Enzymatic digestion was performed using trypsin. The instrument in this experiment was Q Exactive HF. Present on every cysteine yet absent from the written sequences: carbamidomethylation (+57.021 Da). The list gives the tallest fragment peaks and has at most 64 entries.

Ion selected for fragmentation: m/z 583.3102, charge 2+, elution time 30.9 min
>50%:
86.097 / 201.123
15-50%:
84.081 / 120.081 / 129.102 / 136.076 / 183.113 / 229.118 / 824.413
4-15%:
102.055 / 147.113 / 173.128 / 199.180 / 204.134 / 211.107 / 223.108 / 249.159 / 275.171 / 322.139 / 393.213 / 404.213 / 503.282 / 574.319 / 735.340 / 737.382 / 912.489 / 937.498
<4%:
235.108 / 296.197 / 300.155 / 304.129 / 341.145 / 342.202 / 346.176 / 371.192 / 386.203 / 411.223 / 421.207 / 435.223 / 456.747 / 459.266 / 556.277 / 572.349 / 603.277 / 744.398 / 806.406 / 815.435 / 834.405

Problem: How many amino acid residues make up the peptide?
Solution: 11 residues.

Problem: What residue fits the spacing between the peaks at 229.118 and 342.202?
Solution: With a residue mass of 113.084, leucine or isoleucine (L/I) matches the gap of 113.084.

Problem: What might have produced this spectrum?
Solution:
1. EVLSYAVEAGK | 99%

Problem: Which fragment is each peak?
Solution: 84.081 K-NH3 immonium; 86.097 L/I immonium; 102.055 a1; 129.102 y1-H2O; 136.076 Y immonium; 147.113 y1; 201.123 a2; 204.134 y2; 211.107 b2-H2O; 229.118 b2; 235.108 YA internal; 275.171 y3; 300.155 AVE internal; 304.129 SYA-H2O internal; 322.139 SYA internal; 342.202 b3; 371.192 AVEA internal; 386.203 y4-H2O; 404.213 y4; 411.223 b4-H2O; 421.207 SYAV internal; 435.223 LSYA internal; 503.282 y5; 574.319 y6; 737.382 y7; 744.398 b7-H2O; 806.406 y8-H2O; 824.413 y8; 937.498 y9

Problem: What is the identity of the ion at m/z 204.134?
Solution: The signal at m/z 204.134 is annotated y2: the last 2 residues (GK), charge 1+.